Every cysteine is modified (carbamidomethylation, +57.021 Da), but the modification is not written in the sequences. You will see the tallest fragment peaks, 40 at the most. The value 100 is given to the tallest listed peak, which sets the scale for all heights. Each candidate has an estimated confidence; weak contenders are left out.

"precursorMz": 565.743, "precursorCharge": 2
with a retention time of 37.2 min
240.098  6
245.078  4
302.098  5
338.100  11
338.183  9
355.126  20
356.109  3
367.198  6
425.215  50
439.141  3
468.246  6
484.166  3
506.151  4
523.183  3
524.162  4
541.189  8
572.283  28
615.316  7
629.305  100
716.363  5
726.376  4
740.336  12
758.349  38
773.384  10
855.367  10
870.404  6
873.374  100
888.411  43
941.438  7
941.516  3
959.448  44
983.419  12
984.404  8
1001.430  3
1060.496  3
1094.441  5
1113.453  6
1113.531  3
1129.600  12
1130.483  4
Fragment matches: y2 (338.18), y3 (425.22), y4 (572.28), y5 (629.31), y6 (758.35), y7 (873.37), y8 (1001.43), y6-H2O (740.34), y7-H2O (855.37), y8-H2O (983.42), y8-NH3 (984.40), b2-H2O (240.10), b3-H2O (355.13), b3-NH3 (356.11), b4-H2O (484.17), b5-H2O (541.19), p (1130.48), int DE (245.08), int DEG (302.10)
Peptide candidates:
  EQDEGFSYR - 99%
Calculated monoisotopic mass: 1129.4676 Da
Explained intensity: 68%
Bond coverage: 7 of 8
Residues whose order the peaks leave open: Y8-R9

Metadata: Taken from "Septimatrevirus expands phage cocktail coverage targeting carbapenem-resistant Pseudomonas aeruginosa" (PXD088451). Digest: trypsin. Source instrument: timsTOF HT.